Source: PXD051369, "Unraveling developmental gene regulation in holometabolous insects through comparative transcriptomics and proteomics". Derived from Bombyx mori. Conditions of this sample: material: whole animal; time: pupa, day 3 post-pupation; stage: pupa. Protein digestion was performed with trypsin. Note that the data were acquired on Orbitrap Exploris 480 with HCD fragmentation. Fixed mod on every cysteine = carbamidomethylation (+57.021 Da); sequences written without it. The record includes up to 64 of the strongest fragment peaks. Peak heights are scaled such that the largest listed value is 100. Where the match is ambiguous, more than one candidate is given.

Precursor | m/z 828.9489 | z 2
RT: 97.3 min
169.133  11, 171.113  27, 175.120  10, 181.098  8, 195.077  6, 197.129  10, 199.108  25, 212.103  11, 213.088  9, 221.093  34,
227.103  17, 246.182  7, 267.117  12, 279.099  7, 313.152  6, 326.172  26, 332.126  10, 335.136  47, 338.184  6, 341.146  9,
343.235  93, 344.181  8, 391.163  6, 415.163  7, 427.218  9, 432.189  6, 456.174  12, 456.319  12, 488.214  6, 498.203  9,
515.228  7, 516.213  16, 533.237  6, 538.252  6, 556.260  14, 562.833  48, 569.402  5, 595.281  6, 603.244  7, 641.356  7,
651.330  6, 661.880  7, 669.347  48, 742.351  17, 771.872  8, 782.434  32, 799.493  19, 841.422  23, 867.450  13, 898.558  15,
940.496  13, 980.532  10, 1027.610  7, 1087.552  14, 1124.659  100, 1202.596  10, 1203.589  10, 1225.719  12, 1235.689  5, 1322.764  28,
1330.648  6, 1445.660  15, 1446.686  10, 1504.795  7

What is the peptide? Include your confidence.
YGNPTPEVTELIPVK
How sure: 99%

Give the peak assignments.
  169.133 internal-PV-28
  171.113 internal-PT-28
  181.098 internal-PT-18
  197.129 internal-PV
  199.108 internal-PT
  212.103 internal-NP
  221.093 b2
  227.103 internal-PE
  246.182 y2
  313.152 internal-NPT
  326.172 internal-PEV
  335.136 b3
  343.235 y3
  344.181 internal-TEL
  415.163 b4-17
  427.218 internal-TPEV
  432.189 b4
  456.319 y4
  515.228 b5-18
  516.213 b5-17
  533.237 b5
  556.260 internal-PEVTE
  562.833 y10^2
  569.402 y5
  661.880 y12^2
  669.347 internal-PEVTEL
  799.493 y7
  898.558 y8
  1027.610 y9
  1124.659 y10
  1322.764 y12
Likely interfering peptide: IPNQDFVVFQEYR (2+, m/z 827.92): y1 175.120, y2 338.184, y4 595.281, y5 742.351, y6 841.422, y7 940.496, y10 1330.648